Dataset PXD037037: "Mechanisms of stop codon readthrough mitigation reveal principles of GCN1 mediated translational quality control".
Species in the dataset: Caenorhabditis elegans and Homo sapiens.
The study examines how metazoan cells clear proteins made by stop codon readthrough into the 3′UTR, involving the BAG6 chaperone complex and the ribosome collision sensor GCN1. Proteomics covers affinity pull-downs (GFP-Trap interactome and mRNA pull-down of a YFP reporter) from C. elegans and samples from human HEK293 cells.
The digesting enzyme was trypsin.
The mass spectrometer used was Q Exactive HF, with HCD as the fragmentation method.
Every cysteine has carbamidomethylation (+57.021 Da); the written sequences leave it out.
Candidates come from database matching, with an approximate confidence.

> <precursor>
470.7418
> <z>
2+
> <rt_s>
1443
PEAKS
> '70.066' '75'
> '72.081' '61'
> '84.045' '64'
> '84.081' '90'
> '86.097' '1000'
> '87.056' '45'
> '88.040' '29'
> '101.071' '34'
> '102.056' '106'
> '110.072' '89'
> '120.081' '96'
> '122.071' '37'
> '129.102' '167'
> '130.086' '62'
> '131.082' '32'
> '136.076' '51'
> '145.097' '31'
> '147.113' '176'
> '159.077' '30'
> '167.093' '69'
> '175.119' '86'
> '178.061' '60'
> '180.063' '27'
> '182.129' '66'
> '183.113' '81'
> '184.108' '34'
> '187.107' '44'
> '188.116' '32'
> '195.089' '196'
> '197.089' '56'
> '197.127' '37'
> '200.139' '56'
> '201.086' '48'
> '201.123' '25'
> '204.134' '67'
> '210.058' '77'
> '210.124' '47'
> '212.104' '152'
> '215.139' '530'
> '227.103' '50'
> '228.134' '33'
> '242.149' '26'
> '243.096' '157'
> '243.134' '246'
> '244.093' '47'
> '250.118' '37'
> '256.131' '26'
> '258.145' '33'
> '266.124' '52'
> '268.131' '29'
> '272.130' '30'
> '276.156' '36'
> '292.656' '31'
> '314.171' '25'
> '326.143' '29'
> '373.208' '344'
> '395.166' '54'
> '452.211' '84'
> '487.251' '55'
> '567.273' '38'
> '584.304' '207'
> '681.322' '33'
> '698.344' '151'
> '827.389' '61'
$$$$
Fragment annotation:
147.113,y1+
276.156,y2+
373.208,y3+
487.251,y4+
584.304,y5+
292.656,y5++
698.344,y6+
827.389,y7+
243.134,b2+
129.102,y1-H2O+
130.086,y1-NH3+
258.145,y2-H2O+
567.273,y5-NH3+
681.322,y6-NH3+
215.139,a2+
184.108,internal NP-CO
212.104,internal NP
227.103,internal PE
244.093,internal EN
70.066,imm. P
84.045,imm. E-H2O
84.081,imm. K-NH3
86.097,imm. L/I
87.056,imm. N
102.056,imm. E
Possible identities:
  LENPNPEK [0.99]
Monoisotopic mass: 939.4662 Da | Mass error: +3.1 ppm | Matched intensity: 64% | Bonds covered: 7 of 7 | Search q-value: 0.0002 | Protein's organism: Caenorhabditis elegans | Precursor neutral mass: 939.469 Da